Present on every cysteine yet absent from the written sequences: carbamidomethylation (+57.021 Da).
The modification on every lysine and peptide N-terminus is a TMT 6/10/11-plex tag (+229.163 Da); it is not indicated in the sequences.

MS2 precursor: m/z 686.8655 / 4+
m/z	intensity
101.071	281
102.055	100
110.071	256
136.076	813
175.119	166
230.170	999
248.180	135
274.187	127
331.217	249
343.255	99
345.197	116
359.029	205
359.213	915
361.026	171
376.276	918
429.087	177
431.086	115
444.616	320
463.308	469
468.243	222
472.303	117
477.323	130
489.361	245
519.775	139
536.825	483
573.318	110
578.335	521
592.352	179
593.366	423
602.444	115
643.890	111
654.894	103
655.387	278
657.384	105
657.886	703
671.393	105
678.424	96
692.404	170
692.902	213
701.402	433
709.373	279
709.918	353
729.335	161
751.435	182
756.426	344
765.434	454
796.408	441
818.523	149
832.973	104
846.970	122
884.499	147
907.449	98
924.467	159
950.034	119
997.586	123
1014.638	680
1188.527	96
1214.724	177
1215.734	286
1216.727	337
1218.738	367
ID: KINEELESQYQQSMDSK - 99%
Chemical formula: C109[13C]12H197N26[15N]3O40S
Calculated mass: 2743.4307 Da
Precursor error: +0.8 ppm
Bonds covered: 13 of 16
Order not shown by the fragments: K1-E4
Assigned peaks:
immonium Q 101.07
immonium E 102.06
immonium Y 136.08
intact tag 230.17
y1+ 376.28
y2+ 463.31
b4++ 472.30
b5++ 536.83
y3+ 578.34
b6++ 593.37
b7++ 657.89
b8-H2O++ 692.40
b8-H2O++ isotope 692.90
b8++ 701.40
y4+ 709.37
b9-H2O++ 756.43
b9++ 765.43
y5+ 796.41
b10++ 846.97
y6+ 924.47

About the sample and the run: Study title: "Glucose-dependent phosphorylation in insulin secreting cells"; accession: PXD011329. The sample material stems from Rattus norvegicus. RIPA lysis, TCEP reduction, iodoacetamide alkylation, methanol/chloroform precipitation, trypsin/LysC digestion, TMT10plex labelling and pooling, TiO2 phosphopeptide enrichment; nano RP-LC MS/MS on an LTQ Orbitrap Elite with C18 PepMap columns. Sample conditions: strain: INS-1E; material: cell lysate; medium: Krebs-Ringer bicarbonate HEPES buffer; multiplexed conditions: high glucose 16.7 mM and low glucose 2.5 mM at 5, 30 and 60 min. The proteins underwent trypsin digestion. Source instrument: LTQ Orbitrap Elite.